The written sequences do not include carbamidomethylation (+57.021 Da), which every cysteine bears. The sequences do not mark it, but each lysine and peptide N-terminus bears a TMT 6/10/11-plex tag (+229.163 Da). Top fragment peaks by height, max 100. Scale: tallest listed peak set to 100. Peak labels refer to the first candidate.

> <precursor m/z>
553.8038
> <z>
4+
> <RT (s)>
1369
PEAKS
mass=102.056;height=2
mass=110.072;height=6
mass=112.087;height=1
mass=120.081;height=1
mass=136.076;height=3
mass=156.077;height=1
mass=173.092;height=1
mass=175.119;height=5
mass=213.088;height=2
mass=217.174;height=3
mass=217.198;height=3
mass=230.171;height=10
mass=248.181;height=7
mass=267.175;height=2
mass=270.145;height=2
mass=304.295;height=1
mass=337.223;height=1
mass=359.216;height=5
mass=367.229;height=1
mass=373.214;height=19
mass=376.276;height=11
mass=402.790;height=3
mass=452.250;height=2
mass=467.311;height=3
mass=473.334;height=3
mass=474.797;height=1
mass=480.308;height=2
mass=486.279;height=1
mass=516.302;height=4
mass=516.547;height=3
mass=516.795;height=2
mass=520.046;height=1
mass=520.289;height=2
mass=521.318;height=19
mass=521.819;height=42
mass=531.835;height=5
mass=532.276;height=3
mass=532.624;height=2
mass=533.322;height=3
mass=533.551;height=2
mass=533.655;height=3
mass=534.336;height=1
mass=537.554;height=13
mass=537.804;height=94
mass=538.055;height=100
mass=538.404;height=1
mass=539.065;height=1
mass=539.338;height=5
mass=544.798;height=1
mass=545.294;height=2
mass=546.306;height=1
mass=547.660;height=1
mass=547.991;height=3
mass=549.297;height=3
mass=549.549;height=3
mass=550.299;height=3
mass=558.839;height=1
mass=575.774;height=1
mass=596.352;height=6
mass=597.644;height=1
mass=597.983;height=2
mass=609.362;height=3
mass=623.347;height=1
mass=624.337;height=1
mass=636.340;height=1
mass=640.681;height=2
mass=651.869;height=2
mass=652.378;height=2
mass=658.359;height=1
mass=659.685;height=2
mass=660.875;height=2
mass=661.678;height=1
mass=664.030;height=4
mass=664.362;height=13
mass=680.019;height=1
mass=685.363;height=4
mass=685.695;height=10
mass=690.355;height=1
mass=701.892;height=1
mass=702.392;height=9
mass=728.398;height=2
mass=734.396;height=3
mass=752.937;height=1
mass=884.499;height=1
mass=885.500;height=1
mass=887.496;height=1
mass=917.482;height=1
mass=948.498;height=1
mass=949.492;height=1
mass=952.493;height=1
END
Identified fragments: 376.276 y1 +K; 402.790 y3++ +AK; 467.311 y4++ +E; 531.835 y5++ +E; 596.352 y6++ +E; 660.875 y7++ +E; 734.396 y8++ +M(ox); 267.175 b2++ +FR; 373.214 b4++ +PD; 575.774 b7++ +M(ox)EE; 651.869 y7-H2O++; 702.392 y8-CH4SO++; 728.398 b4-NH3; 537.804 parent-CH4SO++++; 549.297 parent-H2O++++; 549.549 parent-NH3++++; 102.056 immonium E; 112.087 immonium R-NH3; 120.081 immonium F; 230.171 whole tag; 538.055 parent-CH4SO++++ isotope
Hits:
1. FRPDM(ox)EEEEAKK (prob. 0.90)
PTMs: oxidation on M5; Molecular formula: C88[13C]12H161N20[15N]3O30S; Matched intensity: 55%; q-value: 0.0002

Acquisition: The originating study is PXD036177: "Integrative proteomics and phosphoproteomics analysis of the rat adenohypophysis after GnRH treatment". Species of origin: Rattus norvegicus. Recorded for this sample: material: adenohypophysis; multiplexed conditions: negative control and GnRH (gonadorelin) treated. Enzyme: trypsin. Run on Q Exactive HF, fragmented with HCD.